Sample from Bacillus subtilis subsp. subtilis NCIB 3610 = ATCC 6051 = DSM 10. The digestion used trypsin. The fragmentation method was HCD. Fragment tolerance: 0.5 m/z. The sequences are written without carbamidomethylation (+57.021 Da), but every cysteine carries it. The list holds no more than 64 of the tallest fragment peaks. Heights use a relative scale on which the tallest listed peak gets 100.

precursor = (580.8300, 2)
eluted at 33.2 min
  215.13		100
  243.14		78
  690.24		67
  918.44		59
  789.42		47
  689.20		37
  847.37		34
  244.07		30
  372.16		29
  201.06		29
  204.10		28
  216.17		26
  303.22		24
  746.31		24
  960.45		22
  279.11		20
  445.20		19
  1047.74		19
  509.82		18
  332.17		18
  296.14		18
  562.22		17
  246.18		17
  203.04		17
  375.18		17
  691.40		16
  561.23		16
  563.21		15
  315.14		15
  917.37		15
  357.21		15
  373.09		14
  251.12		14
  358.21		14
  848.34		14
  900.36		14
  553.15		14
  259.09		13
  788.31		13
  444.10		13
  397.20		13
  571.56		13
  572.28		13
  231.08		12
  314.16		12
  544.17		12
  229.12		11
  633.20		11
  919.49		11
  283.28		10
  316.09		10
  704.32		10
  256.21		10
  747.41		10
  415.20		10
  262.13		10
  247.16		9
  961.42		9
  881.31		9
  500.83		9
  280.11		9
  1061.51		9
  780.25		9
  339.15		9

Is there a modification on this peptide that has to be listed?
None to report.

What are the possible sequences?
{"VTLTSDVIQGK": "confident, 99%"}

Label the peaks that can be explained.
204.10 y2
332.17 y3
445.20 y4
544.17 y5
746.31 y7
847.37 y8
960.45 y9
1061.51 y10
201.06 b2
314.16 b3
415.20 b4
315.14 y3-NH3
296.14 b3-H2O
397.20 b4-H2O
747.41 y7+i
848.34 y8+i
961.42 y9+i

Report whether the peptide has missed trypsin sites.
No missed sites.

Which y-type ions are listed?
y2, y3, y4, y5, y7, y8, y9 and y10.